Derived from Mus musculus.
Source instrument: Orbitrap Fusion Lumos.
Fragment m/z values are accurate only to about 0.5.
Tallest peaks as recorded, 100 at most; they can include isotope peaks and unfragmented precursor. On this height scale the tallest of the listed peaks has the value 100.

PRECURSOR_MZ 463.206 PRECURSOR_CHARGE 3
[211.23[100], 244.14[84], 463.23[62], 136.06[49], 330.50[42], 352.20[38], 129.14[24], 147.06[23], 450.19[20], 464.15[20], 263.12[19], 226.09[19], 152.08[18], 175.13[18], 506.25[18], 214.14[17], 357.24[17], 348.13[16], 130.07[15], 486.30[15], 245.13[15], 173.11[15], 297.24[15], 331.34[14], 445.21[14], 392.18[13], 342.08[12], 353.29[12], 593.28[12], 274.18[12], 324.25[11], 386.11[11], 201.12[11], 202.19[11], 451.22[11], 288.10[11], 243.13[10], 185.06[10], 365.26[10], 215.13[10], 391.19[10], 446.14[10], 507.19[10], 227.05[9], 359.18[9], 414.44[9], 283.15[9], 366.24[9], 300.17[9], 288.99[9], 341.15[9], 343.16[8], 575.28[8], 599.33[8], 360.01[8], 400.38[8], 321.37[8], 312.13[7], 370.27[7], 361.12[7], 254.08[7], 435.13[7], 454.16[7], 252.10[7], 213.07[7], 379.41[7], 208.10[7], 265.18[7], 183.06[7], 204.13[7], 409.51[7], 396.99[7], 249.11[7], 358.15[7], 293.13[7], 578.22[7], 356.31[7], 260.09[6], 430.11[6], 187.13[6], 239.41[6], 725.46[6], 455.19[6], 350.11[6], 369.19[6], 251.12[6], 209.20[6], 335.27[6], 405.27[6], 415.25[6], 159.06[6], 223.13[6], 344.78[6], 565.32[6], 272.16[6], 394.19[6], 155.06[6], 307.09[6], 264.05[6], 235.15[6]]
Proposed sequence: RGSS(ph)PGS(ph)LEIPK (0.45); alternatively RGS(ph)SPGS(ph)LEIPK (0.30); alternatively RGS(ph)S(ph)PGSLEIPK (0.25)
Protein's organism: Mus musculus | Neutral mass: 1386.596 Da
Marked peaks (top candidate):
244.14 → y2
129.14 → a1 or y1-H2O
147.06 → y1
450.19 → b4-H2O
214.14 → b2
357.24 → y3
486.30 → y4
283.15 → b3-H2O or b5 2+
599.33 → y5
370.27 → b4-H3PO4
725.46 → y7-H3PO4